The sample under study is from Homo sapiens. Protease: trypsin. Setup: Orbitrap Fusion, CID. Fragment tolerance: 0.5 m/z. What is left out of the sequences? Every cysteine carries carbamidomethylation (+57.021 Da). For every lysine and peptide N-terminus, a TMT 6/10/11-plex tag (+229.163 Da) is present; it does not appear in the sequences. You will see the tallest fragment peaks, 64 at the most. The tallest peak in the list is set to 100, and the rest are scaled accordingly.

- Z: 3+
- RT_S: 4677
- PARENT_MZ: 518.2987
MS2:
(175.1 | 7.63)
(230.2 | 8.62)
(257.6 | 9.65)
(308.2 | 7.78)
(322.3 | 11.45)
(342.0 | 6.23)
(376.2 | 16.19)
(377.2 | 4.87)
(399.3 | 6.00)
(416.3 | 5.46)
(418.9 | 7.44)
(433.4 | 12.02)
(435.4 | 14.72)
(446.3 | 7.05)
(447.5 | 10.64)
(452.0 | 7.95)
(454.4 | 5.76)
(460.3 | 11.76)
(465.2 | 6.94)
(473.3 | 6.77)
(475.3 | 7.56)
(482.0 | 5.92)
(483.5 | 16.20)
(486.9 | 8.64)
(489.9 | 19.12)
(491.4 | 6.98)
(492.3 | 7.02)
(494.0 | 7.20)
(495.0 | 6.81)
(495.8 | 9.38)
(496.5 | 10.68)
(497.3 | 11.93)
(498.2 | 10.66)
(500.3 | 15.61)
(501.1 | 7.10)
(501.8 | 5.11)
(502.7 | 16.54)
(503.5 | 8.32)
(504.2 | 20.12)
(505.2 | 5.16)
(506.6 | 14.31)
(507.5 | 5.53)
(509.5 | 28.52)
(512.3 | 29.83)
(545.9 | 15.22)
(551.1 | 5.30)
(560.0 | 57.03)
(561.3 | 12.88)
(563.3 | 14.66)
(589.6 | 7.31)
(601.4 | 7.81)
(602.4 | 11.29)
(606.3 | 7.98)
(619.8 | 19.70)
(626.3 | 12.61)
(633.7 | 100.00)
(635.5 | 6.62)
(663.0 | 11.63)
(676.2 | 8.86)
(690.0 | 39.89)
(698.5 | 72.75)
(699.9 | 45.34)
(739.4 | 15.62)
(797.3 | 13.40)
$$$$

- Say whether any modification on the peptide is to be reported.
  No.

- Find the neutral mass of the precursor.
  M = (m/z − 1.00728) × 3 = 1551.874 Da.

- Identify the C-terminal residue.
  That is arginine (R).

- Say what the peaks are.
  {"y1": 175.1, "y4": 563.3, "y6": 797.3, "b2 2+": 257.6, "b3 2+": 322.3, "b5 2+": 460.3, "b6 2+": 495.8, "b7 2+": 560.0, "b8 2+": 633.7, "b9 2+": 690.0, "b2-NH3": 497.3, "b3-NH3": 626.3, "b4-NH3": 739.4, "b6-H2O 2+": 486.9}

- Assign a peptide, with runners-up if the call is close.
  QRELYAQFLR
Reliability: almost certain

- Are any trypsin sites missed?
  1 (after R2).

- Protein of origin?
  TBC1 domain family member 13 (TBC1D13, Q9NVG8), residues 66 to 75.

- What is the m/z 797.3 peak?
  m/z: 797.3 | Ion: y6 | Description: the last 6 residues (YAQFLR), charge 1+